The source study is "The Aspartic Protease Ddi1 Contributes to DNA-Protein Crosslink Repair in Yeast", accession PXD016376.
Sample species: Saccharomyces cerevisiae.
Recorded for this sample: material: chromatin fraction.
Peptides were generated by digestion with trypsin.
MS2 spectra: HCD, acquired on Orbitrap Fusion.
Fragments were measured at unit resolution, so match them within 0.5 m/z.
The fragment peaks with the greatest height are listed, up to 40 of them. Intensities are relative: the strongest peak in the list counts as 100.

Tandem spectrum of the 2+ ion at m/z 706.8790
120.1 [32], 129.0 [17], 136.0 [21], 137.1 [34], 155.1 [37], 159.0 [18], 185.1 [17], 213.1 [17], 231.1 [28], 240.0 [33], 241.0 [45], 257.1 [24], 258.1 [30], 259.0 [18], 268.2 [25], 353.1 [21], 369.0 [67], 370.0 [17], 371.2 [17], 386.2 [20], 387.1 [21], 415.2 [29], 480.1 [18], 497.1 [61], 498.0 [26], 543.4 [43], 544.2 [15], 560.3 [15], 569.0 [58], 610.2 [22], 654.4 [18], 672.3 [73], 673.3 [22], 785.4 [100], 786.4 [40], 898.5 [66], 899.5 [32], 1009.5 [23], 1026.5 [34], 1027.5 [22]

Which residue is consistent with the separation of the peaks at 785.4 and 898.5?
The spacing comes out at 113.1. That corresponds to leucine or isoleucine (L/I), residue mass 113.1.

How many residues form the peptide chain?
Length: 11 residues.

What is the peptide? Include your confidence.
EEQQLLEQFLK(+8.01), probability 0.99

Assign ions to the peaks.
120.1  immonium F
137.1  y1-H2O
155.1  y1
231.1  a2
241.0  b2-H2O
259.0  b2
268.2  y2
369.0  b3-H2O
387.1  b3
415.2  y3
497.1  b4-H2O
498.0  b4-H2O+i
543.4  y4
544.2  y4+i
610.2  b5-H2O
654.4  y5-H2O
672.3  y5
673.3  y5+i
785.4  y6
786.4  y6+i
898.5  y7
899.5  y7+i
1009.5  y8-NH3
1026.5  y8
1027.5  y8+i

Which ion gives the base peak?
m/z 785.4 is assigned as y6, that is, the last 6 residues (LEQFLK), charge 1+.

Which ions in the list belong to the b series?
b2 and b3.

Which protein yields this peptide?
FACT complex subunit POB3 (POB3, Q04636), residues 456 to 466.